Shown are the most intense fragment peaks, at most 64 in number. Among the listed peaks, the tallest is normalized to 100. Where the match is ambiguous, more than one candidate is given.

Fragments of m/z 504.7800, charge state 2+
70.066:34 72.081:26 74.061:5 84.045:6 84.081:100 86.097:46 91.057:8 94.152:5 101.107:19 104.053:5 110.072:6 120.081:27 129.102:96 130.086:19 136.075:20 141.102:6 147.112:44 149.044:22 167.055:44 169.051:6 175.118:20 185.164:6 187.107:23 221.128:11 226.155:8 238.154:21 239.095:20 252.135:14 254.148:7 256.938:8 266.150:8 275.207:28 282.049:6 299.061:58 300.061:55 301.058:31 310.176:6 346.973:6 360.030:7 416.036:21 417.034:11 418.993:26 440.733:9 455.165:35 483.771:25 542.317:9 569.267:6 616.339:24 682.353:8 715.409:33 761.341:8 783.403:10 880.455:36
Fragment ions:
147.112: y1 +K
569.267: y5
682.353: y6 +L
783.403: y7 +T
880.455: y8 +P
440.733: y8++
226.155: b2 +KP
129.102: y1-H2O
130.086: y1-NH3
310.176: b3-NH3
101.107: a1
70.066: P immonium
74.061: T immonium
84.081: K-NH3 immonium
86.097: L/I immonium
104.053: M immonium
120.081: F immonium
Peptide matches:
1. KPTLGSMFK (prob. 0.99)
PTMs: none; Elemental formula: C46H77N11O12S; Calculated mass: 1007.5474 Da; Error: -1.9 ppm; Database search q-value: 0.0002

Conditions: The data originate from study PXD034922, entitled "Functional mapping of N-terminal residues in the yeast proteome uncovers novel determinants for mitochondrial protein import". Sample origin: Saccharomyces cerevisiae. Sample details: strain: BY4741; material: cells; genotype: ARD1-protein A tagged; treatment: bait Ard1p (NatA); extract: IgG affinity purification of translating ribosomes (sel-TRAP). The proteins had been digested by trypsin. Instrument and fragmentation method: Q Exactive, HCD.